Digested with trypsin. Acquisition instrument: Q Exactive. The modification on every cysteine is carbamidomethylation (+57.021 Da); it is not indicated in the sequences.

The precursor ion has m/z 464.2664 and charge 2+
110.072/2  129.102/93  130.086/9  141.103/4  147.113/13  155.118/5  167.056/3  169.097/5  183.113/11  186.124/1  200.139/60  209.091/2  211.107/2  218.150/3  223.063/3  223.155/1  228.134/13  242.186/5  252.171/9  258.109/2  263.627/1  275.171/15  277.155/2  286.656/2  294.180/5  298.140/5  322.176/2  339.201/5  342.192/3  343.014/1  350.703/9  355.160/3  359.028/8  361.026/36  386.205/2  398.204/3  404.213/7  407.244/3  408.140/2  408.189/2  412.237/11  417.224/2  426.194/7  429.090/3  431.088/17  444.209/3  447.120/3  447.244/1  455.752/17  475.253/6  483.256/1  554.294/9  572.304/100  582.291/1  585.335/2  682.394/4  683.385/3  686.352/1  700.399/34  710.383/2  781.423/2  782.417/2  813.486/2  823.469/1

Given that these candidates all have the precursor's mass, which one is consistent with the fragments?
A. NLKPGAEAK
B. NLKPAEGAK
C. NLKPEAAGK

Result: B, NLKPAEGAK. Matched b and y ions by option: 12 for A, 14 for B and 11 for C.

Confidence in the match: almost certain
Marked peaks: y1-H2O 129.102; y1-NH3 130.086; int PA-CO 141.103; y1 147.113; int PA 169.097; a2 200.139; b2-NH3 211.107; y2 218.150; b2 228.134; int LK 242.186; int AEG 258.109; y3 275.171; y6²⁺ 286.656; int PAE 298.140; b3-NH3 339.201; y7-NH3²⁺ 342.192; y7²⁺ 350.703; int PAEG 355.160; y4-H2O 386.205; y4 404.213; y8²⁺ 407.244; p-NH3²⁺ 455.752; y5 475.253; y6-H2O 554.294; y6 572.304; y7-H2O 682.394; y7 700.399; b7 710.383; b8 781.423; y8 813.486